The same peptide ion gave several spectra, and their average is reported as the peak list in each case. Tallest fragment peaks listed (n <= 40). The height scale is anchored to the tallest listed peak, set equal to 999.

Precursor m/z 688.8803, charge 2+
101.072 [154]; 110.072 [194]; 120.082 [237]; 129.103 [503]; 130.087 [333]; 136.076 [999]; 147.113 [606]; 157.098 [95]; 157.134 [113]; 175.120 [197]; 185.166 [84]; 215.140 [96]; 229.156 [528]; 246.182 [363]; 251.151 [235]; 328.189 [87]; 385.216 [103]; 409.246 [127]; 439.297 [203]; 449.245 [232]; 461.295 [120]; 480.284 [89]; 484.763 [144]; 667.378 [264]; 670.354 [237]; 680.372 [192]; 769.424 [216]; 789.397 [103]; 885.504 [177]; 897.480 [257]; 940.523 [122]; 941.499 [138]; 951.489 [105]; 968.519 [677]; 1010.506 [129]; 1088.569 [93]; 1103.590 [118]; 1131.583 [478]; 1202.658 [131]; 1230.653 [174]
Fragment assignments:
147.11 y1 +K
246.18 y2 +V
409.25 y3 +Y
480.28 y4 +A
951.49 y8
670.35 b5
769.42 b6 +V
385.22 b6++
897.48 b7 +Q
449.25 b7++
968.52 b8 +A
484.76 b8++
1131.58 b9 +Y
1230.65 b10 +V
129.10 y1-H2O
130.09 y1-NH3
229.16 y2-NH3
940.52 a8
1103.59 a9
1202.66 a10
680.37 p-NH3++
101.07 Imm-Q
136.08 Imm-Y
Matches:
#1 ILR(carb)EDVQAYVK (confidence 0.99)
Mods: carbamylation on R3
Chemical formula: C61H101N17O19
Calculated mass: 1375.7460 Da
Explained intensity: 73%
Cleavages seen: 7 of 10
Protein match: Dihydrolipoyllysine-residue acetyltransferase component of pyruvate dehydrogenase complex (aceF, P06959)
Location: 356-366
Protein's organism: Escherichia coli

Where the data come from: Organism of origin: Escherichia coli. Which fragmentation method? HCD.